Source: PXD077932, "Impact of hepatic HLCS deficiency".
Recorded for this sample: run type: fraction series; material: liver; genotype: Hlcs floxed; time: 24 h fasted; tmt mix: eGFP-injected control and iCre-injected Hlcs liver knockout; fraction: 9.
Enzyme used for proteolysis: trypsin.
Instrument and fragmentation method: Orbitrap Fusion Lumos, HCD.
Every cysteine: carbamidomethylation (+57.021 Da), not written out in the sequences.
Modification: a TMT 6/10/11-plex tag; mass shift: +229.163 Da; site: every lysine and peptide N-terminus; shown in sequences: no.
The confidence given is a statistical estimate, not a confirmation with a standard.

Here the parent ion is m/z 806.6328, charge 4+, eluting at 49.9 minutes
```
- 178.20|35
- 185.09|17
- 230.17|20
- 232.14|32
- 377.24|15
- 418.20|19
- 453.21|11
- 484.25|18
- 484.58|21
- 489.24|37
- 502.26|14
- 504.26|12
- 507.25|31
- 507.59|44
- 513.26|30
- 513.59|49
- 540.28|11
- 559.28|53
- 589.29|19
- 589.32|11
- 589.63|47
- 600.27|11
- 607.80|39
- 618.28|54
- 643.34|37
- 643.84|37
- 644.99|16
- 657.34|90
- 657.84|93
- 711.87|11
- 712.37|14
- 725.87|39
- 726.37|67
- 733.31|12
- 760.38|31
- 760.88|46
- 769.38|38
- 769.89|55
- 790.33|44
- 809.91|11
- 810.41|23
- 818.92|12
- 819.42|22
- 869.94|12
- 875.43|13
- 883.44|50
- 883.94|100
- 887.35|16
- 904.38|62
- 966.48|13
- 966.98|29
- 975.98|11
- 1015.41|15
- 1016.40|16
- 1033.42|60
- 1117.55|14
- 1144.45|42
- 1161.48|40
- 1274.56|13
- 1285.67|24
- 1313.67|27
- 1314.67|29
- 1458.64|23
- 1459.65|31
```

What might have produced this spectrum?
FPDREENPVHSVEPSIQENGDEAGEGR
Posterior probability: 99%

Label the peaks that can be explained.
883.94 (b13++ isotope) | 657.84 (b9++ isotope) | 657.34 (b9++) | 726.37 (b10++ isotope) | 904.38 (y9) | 1033.42 (y10) | 769.89 (b11++ isotope) | 618.28 (y6) | 559.28 (b7++) | 883.44 (b13++) | 513.59 (b11+++ isotope) | 760.88 (b11-H2O++ isotope) | 790.33 (y8) | 1144.45 (y11-NH3) | 1161.48 (y11) | 725.87 (b10++) | 607.80 (b8++) | 769.38 (b11++) | 489.24 (y5) | 232.14 (y2) | 760.38 (b11-H2O++) | 1459.65 (y14 isotope) | 513.26 (b11+++) | 966.98 (b15-H2O++ isotope) | 1314.67 (b9 isotope) | 1313.67 (b9) | 1285.67 (a9) | 810.41 (b12-NH3++) | 1458.64 (y14) | 819.42 (b12++ isotope) | 484.58 (b10+++ isotope) | 230.17 (tag ion) | 589.29 (b13+++) | 418.20 (y4) | 484.25 (b10+++) | 185.09 (PS internal) | 1016.40 (y10-H2O isotope) | 887.35 (y9-NH3) | 377.24 (b1) | 1015.41 (y10-H2O) | 502.26 (b6++) | 1117.55 (b7) | 1274.56 (y12) | 966.48 (b15-H2O++) | 733.31 (y7) | 818.92 (b12++) | 453.21 (HSVE internal) | 809.91 (b12-H2O++) | 600.27 (y6-H2O) | 589.32 (b3)